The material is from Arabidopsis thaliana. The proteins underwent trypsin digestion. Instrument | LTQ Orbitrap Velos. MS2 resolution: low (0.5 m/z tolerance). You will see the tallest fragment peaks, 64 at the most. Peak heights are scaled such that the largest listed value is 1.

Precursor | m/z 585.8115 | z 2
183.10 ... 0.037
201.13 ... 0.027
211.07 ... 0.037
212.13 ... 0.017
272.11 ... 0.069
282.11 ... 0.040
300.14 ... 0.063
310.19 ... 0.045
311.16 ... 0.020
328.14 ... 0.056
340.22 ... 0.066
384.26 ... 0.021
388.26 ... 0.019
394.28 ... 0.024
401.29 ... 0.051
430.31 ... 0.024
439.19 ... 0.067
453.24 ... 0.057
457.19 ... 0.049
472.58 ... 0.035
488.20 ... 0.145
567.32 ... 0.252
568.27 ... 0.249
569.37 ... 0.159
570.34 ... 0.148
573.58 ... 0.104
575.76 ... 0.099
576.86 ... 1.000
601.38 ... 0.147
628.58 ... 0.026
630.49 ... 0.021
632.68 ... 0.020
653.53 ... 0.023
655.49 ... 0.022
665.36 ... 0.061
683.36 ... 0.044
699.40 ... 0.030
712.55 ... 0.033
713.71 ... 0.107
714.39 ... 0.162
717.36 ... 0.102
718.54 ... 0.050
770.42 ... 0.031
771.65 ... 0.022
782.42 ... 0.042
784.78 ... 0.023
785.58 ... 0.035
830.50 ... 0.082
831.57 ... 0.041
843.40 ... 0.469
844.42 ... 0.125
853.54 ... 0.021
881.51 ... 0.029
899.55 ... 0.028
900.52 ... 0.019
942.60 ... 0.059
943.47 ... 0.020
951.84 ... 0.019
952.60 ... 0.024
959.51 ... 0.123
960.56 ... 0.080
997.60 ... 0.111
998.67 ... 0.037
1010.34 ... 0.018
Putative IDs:
- [Acetyl]-WVEILSEPR, 0.85
Modified residues: acetylation on the N-terminus
Chemical formula: C54H83N13O16
Intensity explained: 53%
Backbone bonds with an ion: 7 of 8
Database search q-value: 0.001
Observed mass: 1169.608 Da
Peaks accounted for: 201.13 [a1], 272.11 [y2], 300.14 [a2], 310.19 [b2-H2O], 328.14 [b2], 384.26 [y3-NH3], 401.29 [y3], 439.19 [b3-H2O], 457.19 [b3], 488.20 [y4], 576.86 [prec-H2O++], 601.38 [y5], 665.36 [b5-H2O], 683.36 [b5], 714.39 [y6], 770.42 [b6], 843.40 [y7], 844.42 [y7 iso1], 881.51 [b7-H2O], 899.55 [b7], 900.52 [b7 iso1], 942.60 [y8], 943.47 [y8 iso1]